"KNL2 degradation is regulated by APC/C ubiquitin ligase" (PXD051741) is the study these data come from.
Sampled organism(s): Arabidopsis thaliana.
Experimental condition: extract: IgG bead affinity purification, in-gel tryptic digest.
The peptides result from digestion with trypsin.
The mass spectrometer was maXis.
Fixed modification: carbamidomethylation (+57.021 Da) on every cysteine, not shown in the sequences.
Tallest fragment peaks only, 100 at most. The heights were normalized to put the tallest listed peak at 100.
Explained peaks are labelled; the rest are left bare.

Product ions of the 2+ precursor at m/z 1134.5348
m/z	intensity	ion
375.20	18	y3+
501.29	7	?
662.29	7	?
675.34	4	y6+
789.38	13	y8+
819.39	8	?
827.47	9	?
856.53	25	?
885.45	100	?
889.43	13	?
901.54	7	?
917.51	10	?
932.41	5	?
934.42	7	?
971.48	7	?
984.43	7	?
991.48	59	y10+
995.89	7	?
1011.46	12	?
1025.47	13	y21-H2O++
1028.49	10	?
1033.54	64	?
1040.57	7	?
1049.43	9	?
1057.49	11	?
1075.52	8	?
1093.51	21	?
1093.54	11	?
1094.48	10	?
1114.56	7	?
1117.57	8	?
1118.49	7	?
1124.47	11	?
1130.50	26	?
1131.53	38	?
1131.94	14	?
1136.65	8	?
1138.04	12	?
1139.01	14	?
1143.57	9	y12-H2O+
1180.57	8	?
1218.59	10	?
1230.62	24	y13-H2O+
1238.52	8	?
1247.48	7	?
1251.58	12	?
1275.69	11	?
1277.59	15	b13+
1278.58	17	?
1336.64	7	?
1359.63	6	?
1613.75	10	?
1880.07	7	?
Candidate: ISTTGQETDSSAVTTGGSNVAER, probability 0.60; or something else, probability 0.40
Neutral mass: 2267.055 Da